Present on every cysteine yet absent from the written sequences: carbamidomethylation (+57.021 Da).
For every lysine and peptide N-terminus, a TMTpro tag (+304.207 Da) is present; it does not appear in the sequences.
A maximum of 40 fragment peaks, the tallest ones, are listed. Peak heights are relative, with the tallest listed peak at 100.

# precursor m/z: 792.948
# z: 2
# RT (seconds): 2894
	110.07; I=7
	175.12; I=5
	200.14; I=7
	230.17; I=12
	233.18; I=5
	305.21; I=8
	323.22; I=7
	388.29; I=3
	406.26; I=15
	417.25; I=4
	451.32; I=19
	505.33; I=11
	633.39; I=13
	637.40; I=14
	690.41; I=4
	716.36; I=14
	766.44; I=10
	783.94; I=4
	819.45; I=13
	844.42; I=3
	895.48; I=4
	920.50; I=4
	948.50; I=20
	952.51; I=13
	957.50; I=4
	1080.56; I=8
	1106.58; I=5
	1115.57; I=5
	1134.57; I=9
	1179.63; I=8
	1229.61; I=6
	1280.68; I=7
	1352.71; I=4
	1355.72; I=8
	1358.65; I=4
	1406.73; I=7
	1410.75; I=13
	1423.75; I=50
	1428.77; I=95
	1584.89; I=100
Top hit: TVQGEEWK (99%)
Calculated mass: 1583.8805 Da | Explained intensity: 51% | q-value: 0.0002 | From protein: threonine--tRNA ligase (Tars3, A0A8I6AAW1) | Order not fixed by the main ion series: none
Fragment matches: intact tag = 305.21, b1 = 406.26, y1 = 451.32, b2 = 505.33, b3 = 633.39, y2 = 637.40, b4 = 690.41, y3 = 766.44, p-18^2 = 783.94, b5 = 819.45, y4 = 895.48, a6 = 920.50, b6 = 948.50, y5 = 952.51, y6 = 1080.56, a7 = 1106.58, b7 = 1134.57, y7 = 1179.63, p = 1584.89

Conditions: The sample was prepared from Rattus norvegicus. Recorded for this sample: material: hippocampus; time: young adult (8 weeks old at start); tmt mix: ethanol gavage and water gavage rats; fraction: 22. Protease for the digest: trypsin. Instrument | Q Exactive HF.